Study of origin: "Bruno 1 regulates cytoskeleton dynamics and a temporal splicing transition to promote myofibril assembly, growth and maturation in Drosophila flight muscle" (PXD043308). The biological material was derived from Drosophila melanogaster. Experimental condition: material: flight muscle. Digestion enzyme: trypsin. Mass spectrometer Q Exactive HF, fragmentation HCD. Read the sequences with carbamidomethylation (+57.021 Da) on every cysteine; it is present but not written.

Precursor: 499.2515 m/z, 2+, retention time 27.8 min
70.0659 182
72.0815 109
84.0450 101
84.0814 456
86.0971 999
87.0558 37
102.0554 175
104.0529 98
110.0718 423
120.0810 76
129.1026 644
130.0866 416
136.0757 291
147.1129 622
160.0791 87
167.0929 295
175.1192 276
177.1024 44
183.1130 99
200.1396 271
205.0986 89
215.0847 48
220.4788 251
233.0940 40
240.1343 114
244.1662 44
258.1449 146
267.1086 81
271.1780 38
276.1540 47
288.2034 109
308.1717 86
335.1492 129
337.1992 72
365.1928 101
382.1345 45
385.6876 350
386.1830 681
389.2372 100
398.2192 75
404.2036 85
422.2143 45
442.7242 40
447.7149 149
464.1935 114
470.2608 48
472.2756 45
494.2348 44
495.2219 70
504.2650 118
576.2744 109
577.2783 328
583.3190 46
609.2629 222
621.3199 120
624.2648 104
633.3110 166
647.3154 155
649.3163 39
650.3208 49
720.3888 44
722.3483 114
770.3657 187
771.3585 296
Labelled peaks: immonium E-18 84.0450; immonium K-17 84.0814; immonium L/I 86.0971; a2 87.0558; immonium E 102.0554; immonium H 110.0718; y1-18 129.1026; y1-17 130.0866; y1 147.1129; a3 200.1396; y2-18 258.1449; y2 276.1540; int GIH 308.1717; a4 337.1992; b4 365.1928; int HED 382.1345; y6^2+ 385.6876; y3 389.2372; b5 494.2348; int IHED 495.2219; y4 504.2650; b6 609.2629; y5 633.3110; b7 722.3483; y6 770.3657
Proposed sequence: GGIHEDLEK (high, 99%)
PTMs: none
Elemental formula: C42H68N12O16
Error: +0.8 ppm
Share of listed intensity explained: 54%
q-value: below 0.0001
From protein: Syndecan (Sdc, P49415)
Protein positions: 66-74
Protein's organism: Drosophila melanogaster
Order not shown by the fragments: G1-I3